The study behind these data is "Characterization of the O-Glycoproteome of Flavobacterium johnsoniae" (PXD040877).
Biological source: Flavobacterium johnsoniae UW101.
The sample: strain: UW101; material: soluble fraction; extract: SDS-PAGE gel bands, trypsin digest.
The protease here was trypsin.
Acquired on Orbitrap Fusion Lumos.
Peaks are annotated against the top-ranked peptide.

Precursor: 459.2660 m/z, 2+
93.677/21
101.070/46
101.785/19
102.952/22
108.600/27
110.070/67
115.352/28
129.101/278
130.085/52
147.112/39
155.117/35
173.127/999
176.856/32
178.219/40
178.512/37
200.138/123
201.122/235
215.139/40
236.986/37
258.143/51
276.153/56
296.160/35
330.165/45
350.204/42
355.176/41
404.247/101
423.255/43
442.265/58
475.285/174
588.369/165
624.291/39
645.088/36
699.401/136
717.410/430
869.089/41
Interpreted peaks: {"147.112": "y1+", "276.153": "y2+", "404.247": "y3+", "475.285": "y4+", "588.369": "y5+", "717.410": "y6+", "201.122": "b2+", "330.165": "b3+", "129.101": "y1-H2O+", "130.085": "y1-NH3+", "258.143": "y2-H2O+", "699.401": "y6-H2O+", "350.204": "y6-H2O++", "173.127": "a2+", "200.138": "internal AK", "442.265": "internal EIAK"}
Hits:
- TVEIAKEK	99%
Mods: none
Chemical formula: C40H72N10O14
Mass error: -6.0 ppm
Explained intensity: 81%
Bond coverage: 6 of 7
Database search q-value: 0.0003
From protein: Candidate beta-glycosyltransferase Glycosyltransferase family 2 (Fjoh_2521, A5FGW4)
Location: 41-48
Protein's organism: Flavobacterium johnsoniae
Measured neutral mass: 916.517 Da